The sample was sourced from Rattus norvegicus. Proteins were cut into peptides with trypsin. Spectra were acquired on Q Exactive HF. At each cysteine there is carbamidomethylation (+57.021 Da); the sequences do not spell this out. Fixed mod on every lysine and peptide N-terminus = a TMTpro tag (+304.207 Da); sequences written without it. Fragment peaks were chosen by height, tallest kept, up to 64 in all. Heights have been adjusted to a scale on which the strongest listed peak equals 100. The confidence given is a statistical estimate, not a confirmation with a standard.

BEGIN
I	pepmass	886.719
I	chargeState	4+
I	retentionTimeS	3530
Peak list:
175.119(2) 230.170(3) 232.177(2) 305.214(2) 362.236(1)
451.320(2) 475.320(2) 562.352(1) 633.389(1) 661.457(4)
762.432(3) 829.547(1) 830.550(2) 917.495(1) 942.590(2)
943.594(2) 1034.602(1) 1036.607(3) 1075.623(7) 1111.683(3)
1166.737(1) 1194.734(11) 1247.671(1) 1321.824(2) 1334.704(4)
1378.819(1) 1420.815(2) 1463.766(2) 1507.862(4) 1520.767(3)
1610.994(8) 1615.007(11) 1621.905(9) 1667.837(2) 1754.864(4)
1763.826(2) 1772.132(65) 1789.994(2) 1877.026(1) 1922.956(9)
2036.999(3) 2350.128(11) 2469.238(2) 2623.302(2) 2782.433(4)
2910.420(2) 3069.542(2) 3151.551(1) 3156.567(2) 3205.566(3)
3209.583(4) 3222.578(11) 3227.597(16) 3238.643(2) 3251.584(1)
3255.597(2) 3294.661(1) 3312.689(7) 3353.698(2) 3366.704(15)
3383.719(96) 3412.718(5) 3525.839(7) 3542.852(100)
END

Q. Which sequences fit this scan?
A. GISAEKPSENPASFGESGDKYSAFR
Estimated confidence: confident, 99%

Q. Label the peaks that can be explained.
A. {"y1": 175.119, "y6": 1075.623, "y8": 1247.671, "y9": 1334.704, "y11": 1520.767, "y12": 1667.837, "y13": 1754.864, "y15": 1922.956, "y16": 2036.999, "y19": 2350.128, "y20": 2782.433, "y23": 3069.542, "b1": 362.236, "b2": 475.320, "b3": 562.352, "b4": 633.389, "b5": 762.432, "b6": 1194.734, "b8": 1378.819, "b9": 1507.862, "b10": 1621.905, "b12": 1789.994, "b13": 1877.026, "b19": 2469.238, "a6": 1166.737, "intact tag": 305.214}

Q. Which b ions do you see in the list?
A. b1, b2, b3, b4, b5, b6, b8, b9, b10, b12, b13 and b19.

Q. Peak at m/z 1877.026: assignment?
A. That's b13 at m/z 1877.026, in other words the first 13 residues (GISAEKPSENPAS), charge 1+.